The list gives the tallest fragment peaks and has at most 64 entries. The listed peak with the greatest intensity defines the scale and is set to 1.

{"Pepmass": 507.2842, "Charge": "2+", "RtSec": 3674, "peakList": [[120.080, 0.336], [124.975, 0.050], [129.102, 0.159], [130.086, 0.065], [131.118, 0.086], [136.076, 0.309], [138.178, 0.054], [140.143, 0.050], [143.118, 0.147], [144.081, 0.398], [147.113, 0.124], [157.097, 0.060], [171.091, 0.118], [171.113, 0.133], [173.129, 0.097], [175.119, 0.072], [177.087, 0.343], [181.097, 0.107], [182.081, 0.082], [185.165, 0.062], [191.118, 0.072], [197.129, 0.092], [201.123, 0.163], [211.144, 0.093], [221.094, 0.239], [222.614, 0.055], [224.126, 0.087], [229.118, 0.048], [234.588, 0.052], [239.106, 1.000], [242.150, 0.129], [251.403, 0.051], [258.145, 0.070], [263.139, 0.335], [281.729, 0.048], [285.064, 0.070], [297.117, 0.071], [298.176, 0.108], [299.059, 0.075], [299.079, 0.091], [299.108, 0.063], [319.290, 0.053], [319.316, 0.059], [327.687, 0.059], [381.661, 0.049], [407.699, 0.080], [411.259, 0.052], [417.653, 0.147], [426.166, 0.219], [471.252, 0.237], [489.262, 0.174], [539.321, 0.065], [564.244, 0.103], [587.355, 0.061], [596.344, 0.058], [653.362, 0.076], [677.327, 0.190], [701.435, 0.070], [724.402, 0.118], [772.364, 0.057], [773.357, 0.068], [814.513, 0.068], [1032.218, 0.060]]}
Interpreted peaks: a2 (157.10), y2 (177.09), b3 (298.18), b4 (411.26), b5 (539.32), b6 (596.34), b7 (653.36), b8 (724.40)
ID: SPLLQGGALSA (prob. 0.90)
Molecular formula: C44H76N12O15; Theoretical neutral mass: 1012.5553 Da; Precursor error: -1.4 ppm; Explained intensity: 11%; Cleavages seen: 7 of 10; Peptide ends: one end was not made by the enzyme; Order not shown by the fragments: S1-L3, S10-A11

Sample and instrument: The sample analysed here came from Homo sapiens. Cleaved with trypsin. Spectra were acquired by HCD fragmentation; the instrument was Q Exactive HF.